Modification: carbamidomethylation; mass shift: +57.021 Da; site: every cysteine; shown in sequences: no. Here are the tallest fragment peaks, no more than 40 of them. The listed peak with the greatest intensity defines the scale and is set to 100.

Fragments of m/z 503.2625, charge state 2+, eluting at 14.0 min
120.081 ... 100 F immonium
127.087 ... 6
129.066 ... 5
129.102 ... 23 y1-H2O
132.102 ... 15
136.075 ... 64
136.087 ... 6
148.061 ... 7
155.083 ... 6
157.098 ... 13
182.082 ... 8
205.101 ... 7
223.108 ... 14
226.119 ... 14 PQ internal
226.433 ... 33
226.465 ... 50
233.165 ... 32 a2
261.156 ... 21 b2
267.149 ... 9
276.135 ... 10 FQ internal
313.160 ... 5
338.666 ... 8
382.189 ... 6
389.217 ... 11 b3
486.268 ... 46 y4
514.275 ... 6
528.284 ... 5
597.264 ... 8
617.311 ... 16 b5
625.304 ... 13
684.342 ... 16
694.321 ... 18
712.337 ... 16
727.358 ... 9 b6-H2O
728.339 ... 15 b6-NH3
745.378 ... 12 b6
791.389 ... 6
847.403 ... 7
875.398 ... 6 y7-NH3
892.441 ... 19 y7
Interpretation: IFQMPQNK, 99%
PTMs: none
Theoretical neutral mass: 1004.5113 Da
Error: -0.9 ppm
Matched intensity: 48%
Cleavages seen: 6 of 7
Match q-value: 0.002
Order not shown by the fragments: N7-K8

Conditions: Derived from Homo sapiens. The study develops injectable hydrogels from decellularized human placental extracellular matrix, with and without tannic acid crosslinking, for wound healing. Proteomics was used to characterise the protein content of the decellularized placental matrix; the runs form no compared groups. Sample details: material: decellularized placental extracellular matrix. Digested with trypsin. These spectra were measured on Orbitrap Exploris 480.